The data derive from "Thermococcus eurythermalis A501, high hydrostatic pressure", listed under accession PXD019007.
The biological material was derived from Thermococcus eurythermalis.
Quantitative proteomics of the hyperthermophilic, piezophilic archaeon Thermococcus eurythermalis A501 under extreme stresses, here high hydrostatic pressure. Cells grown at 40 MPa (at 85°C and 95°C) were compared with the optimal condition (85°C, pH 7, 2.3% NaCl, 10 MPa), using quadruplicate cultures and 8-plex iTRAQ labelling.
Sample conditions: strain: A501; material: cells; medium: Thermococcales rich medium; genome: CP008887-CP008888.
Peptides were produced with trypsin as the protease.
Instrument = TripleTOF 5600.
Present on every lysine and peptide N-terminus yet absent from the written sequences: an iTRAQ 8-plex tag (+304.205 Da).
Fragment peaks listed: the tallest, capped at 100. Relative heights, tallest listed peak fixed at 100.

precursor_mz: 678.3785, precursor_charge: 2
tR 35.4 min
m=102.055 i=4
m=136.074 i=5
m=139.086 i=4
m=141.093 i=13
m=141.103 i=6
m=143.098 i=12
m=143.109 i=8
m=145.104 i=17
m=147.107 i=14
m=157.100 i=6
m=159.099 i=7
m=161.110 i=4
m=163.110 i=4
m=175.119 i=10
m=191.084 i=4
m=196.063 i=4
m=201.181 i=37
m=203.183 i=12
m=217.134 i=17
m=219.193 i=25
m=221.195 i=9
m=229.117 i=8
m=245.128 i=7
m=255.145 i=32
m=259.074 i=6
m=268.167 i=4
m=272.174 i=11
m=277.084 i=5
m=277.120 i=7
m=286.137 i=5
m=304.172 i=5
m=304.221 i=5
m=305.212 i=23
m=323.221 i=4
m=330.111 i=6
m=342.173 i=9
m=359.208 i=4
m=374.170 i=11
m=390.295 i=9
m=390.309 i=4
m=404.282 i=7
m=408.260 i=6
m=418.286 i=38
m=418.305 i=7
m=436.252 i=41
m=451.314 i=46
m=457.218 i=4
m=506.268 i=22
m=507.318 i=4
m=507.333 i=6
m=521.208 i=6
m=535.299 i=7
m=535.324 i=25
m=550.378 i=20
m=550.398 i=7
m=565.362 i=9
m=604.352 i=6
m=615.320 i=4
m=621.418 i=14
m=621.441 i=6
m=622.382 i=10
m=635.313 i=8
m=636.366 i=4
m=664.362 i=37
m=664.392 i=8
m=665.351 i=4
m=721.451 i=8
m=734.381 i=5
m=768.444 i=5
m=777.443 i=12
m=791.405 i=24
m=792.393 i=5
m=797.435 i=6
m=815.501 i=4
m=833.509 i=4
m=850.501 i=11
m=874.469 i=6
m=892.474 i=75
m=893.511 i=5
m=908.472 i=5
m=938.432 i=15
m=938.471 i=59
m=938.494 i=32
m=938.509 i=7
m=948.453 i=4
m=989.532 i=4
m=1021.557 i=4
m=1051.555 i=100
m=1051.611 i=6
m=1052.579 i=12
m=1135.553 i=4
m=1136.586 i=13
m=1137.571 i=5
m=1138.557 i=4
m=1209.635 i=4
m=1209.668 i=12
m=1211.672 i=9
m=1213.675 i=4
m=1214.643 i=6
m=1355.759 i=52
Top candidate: IFGVEFSPR
Posterior probability: 99%
Runners-up: none
Modifications: only the fixed ones | Monoisotopic mass: 1354.7552 Da | Mass error: -9.4 ppm | Cleavages seen: 8 of 8 | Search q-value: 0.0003 | Protein match: Fibrillarin-like rRNA/tRNA 2'-O-methyltransferase (flpA, A0A097QR47) | Residues: 100-108 | Organism: Thermococcus eurythermalis
Matched peaks: 102.055 imm(E) | 175.119 y1 | 245.128 y4-NH3++ | 255.145 y2-NH3 | 272.174 y2 | 305.212 intact tag | 342.173 y3-NH3 | 359.208 y3 | 390.309 a1 | 418.305 b1 | 506.268 y4 | 565.362 b2 | 622.382 b3 | 635.313 y5 | 721.451 b4 | 734.381 y6 | 791.405 y7 | 850.501 b5 | 938.471 y8 | 1355.759 parent
Probable second peptide in the scan: MVEIDPFEM(+15.99)AVK, 3+, precursor 678.37. Ions: 451.314 y1 | 535.324 b2 | 664.362 b3 | 777.443 b4 | 892.474 b5 | 989.532 b6